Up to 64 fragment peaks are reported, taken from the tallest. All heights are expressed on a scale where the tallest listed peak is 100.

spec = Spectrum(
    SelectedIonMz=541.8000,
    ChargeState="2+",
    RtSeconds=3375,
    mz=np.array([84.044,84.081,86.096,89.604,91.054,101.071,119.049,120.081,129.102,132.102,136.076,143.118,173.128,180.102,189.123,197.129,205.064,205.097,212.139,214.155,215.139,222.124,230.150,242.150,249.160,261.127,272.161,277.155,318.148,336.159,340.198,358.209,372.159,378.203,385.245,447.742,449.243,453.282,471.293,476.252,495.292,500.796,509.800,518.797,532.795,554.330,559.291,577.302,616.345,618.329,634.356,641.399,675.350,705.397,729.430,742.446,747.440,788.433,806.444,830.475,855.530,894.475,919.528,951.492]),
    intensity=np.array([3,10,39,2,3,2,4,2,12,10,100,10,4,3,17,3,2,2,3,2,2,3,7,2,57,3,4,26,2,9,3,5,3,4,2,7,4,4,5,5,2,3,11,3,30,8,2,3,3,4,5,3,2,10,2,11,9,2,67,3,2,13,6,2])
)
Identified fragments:
ion	m/z
imm Q-NH3	84.044
imm K-NH3	84.081
imm L/I	86.096
imm Q	101.071
y1+	132.102
imm Y	136.076
y2+	189.123
internal-LT-H2O	197.129
internal-M(+15.99)G	205.064
internal-TK-H2O	212.139
internal-QL-CO	214.155
internal-LT	215.139
internal-TK	230.150
internal-QL	242.150
a2+	249.160
internal-LM(+15.99)	261.127
y3-CH4SO+	272.161
b2+	277.155
y3-H2O+	318.148
y3+	336.159
internal-TKQ-H2O	340.198
internal-TKQ	358.209
b3+	378.203
y4-CH4SO+	385.245
b7++	447.742
y4+	449.243
internal-LTKQ	471.293
b8++	476.252
precursor-CH4SO++	509.800
precursor-H2O++	532.795
y5+	577.302
b5-H2O+	616.345
b5+	634.356
y6-CH4SO+	641.399
y6+	705.397
b6-H2O+	729.430
y7-CH4SO+	742.446
b6+	747.440
y7-H2O+	788.433
y7+	806.444
b7-CH4SO+	830.475
y8-CH4SO+	855.530
b7+	894.475
y8+	919.528
b8+	951.492
Top candidate: YLTKQLM(+15.99)GL
Assignment confidence: very high
Modifications: oxidation on M7
Formula: C49H83N11O14S
Calculated mass: 1081.5842 Da
Intensity explained: 87%
Cleavages seen: 8 of 8
Order not fixed by the main ion series: none

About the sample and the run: The material is from Homo sapiens. Sample conditions: run type: fraction series; strain: SK-N-MC expressing HLA-A*02:01; material: cells; health: Ewing sarcoma; treatment: interferon gamma; dose: 100 IU/mL; time: 24 h; extract: HLA class I peptides (bb7.2 immunoprecipitation); fraction: 4. Protease treatment was omitted before the peptides were measured. Mass spectrometer: Orbitrap Fusion. Fragmentation method: HCD.